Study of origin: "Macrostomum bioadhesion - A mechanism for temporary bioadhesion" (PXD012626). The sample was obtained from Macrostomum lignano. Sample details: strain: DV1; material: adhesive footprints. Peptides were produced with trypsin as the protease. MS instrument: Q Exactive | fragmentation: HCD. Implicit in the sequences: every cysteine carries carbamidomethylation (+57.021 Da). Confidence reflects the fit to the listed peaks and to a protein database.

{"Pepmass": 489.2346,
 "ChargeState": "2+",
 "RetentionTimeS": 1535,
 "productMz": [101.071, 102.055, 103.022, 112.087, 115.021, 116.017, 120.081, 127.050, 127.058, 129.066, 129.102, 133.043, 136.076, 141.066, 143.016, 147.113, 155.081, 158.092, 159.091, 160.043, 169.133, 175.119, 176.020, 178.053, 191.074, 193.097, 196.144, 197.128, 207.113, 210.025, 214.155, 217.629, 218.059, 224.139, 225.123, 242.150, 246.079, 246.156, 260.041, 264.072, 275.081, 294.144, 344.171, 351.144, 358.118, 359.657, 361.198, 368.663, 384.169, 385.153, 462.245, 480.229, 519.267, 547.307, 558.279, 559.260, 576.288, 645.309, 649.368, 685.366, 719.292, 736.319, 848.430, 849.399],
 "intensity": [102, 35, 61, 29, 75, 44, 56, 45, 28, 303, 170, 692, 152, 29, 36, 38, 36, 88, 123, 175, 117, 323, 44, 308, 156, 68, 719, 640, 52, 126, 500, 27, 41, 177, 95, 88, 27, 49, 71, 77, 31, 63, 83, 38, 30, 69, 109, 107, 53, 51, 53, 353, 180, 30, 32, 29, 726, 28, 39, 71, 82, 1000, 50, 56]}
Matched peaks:
  175.119 y1
  361.198 y2
  462.245 y3
  519.267 y4
  576.288 y5
  736.319 y6
  368.663 y6^2+
  849.399 y7
  242.150 b2
  158.092 y1-17
  344.171 y2-17
  558.279 y5-18
  559.260 y5-17
  719.292 y6-17
  359.657 y6-18^2+
  224.139 b2-18
  225.123 b2-17
  384.169 b3-18
  385.153 b3-17
  101.071 a1
  214.155 a2
  480.229 precursor-18^2+
  218.059 internal-CG
  275.081 internal-CGG
  112.087 immonium R-17
  133.043 immonium C(cam)
  159.091 immonium W
Proposed sequence: QICGGTWR (confidence 0.99)
Chemical formula: C41H64N14O12S
Theoretical neutral mass: 976.4549 Da
Explained intensity: 56%
Stretches of unproven order: none